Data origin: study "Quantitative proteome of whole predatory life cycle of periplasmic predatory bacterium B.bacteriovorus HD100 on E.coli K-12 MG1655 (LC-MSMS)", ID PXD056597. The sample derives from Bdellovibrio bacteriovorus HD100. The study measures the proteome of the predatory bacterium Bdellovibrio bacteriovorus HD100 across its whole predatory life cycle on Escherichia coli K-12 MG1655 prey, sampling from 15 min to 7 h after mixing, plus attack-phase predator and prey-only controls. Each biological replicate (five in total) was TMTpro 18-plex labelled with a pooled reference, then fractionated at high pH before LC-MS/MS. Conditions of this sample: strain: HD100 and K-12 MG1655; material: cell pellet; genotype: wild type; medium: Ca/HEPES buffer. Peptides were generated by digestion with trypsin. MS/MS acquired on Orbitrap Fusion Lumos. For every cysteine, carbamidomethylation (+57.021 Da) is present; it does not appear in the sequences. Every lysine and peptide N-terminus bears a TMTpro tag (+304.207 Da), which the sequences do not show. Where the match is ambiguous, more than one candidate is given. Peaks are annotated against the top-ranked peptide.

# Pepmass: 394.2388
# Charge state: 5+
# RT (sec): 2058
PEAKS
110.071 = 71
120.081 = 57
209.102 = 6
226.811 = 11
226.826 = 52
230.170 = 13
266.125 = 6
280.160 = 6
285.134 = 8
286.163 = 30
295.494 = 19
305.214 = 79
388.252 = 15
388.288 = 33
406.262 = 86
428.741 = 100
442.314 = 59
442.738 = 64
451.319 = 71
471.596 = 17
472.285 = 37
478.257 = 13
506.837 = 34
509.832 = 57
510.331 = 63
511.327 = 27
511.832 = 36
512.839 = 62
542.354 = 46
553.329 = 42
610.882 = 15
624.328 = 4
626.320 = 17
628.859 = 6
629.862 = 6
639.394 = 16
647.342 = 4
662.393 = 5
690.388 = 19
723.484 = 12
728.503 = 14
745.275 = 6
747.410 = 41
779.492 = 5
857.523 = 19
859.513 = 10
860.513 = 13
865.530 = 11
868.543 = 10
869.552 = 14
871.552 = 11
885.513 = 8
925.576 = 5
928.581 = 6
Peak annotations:
451.319 y1+ +K
442.314 y2++ +K
506.837 y3++ +E
542.354 y4++ +A
610.882 y5++ +H
639.394 y6++ +G
472.285 y7+++ +H
406.262 b1+ +T
553.329 b2+ +F
690.388 b3+ +H
747.410 b4+ +G
442.738 b5++ +H
295.494 b5+++
478.257 b6++ +A
662.393 a3+
209.102 int HA
266.125 int GHA
285.134 int FH
110.071 Imm-H
120.081 Imm-F
305.214 cleaved tag
Peptide call: TFHGHAEKK - 99%
Modifications: only the fixed ones | Formula: C71[13C]21H146N18[15N]6O22 | Theoretical neutral mass: 1966.1570 Da | Bond coverage: 8 of 8 | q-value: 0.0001 | From protein: Small ribosomal subunit protein uS19 (rpsS, Q6MJ18) | Residues: 79-87 | Protein's organism: Bdellovibrio bacteriovorus | Measured neutral mass: 1966.158 Da | Residues whose order the peaks leave open: none